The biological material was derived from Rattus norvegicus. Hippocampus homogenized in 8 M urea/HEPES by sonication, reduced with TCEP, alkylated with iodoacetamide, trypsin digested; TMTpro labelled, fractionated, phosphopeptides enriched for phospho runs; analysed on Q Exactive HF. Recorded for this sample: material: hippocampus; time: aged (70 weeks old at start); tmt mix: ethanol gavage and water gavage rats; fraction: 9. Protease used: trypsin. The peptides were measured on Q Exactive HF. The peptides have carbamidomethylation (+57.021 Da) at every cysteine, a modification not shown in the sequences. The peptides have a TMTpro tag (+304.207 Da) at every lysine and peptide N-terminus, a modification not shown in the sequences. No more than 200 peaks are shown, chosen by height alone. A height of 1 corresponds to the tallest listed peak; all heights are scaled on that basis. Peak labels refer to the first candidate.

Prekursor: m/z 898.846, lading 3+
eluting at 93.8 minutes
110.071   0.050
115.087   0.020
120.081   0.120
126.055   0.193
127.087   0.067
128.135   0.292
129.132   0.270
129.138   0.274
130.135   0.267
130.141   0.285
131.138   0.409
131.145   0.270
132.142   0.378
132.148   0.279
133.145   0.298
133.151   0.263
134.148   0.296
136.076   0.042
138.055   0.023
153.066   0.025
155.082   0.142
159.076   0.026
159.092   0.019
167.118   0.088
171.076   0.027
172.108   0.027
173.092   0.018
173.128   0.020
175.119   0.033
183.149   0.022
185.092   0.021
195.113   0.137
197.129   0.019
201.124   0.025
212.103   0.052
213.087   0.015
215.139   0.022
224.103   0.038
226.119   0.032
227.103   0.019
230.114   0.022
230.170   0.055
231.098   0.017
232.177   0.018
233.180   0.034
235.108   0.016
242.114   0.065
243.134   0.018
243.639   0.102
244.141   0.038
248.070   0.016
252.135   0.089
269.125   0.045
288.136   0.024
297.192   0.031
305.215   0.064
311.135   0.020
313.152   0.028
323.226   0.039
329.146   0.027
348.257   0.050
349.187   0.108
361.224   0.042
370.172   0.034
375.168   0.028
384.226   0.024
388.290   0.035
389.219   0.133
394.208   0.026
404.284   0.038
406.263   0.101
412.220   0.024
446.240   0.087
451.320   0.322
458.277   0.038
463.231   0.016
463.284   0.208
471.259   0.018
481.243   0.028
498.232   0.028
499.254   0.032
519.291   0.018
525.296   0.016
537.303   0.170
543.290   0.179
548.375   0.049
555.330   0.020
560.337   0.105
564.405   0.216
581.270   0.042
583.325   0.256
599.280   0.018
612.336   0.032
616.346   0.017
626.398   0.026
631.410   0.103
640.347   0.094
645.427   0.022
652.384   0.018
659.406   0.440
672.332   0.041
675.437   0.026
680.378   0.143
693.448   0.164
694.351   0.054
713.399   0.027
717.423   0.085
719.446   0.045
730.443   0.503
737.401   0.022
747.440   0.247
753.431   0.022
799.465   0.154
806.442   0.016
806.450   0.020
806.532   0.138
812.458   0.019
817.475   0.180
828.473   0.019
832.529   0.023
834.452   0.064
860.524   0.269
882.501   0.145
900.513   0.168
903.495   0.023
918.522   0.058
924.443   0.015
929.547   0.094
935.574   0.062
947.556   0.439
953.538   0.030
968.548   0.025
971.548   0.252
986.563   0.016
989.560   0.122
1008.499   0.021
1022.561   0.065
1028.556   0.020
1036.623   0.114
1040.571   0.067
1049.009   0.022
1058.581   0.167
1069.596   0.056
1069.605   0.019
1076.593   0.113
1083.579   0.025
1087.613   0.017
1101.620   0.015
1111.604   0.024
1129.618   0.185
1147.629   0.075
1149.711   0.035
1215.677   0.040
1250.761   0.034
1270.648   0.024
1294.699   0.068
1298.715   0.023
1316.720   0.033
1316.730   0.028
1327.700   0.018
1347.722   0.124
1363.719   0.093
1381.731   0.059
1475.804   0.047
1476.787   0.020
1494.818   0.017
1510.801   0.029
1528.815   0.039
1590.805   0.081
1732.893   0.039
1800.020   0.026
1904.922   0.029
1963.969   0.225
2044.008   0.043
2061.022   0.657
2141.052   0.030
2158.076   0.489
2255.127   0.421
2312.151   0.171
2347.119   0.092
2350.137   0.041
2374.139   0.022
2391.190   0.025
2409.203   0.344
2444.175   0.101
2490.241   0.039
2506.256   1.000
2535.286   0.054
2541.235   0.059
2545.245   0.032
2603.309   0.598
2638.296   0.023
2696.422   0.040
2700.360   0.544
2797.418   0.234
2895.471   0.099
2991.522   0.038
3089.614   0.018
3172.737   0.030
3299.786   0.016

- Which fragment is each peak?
  tag reporter at 128.14 | tag reporter at 129.13 | tag reporter at 129.14 | tag reporter at 130.14 | tag reporter at 130.14 | tag reporter at 131.14 | tag reporter at 131.15 | tag reporter at 132.14 | tag reporter at 132.15 | tag reporter at 133.15 | tag reporter at 133.15 | tag reporter at 134.15 | cleaved tag at 305.22 | b1 at 406.26 | y1 at 451.32 | b2-H2O at 519.29 | b2 at 537.30 | y2 at 564.41 | b3-H2O at 616.35 | y3-H2O at 675.44 | y3 at 693.45 | a4 at 719.45 | b4 at 747.44 | y4 at 806.53 | a5 at 832.53 | b5 at 860.52 | b6-H2O at 929.55 | y5 at 935.57 | b6 at 947.56 | y6 at 1036.62 | y7 at 1149.71 | b9 at 1215.68 | y8 at 1250.76 | b10-H2O at 1298.72 | b10 at 1316.72 | b12-NH3 at 1528.82

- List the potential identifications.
  TMPILSPGNTQTLTELELK
Certainty: confident, 99%

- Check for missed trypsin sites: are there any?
  None were missed.

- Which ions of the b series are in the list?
  b1, b2, b4, b5, b6, b9 and b10.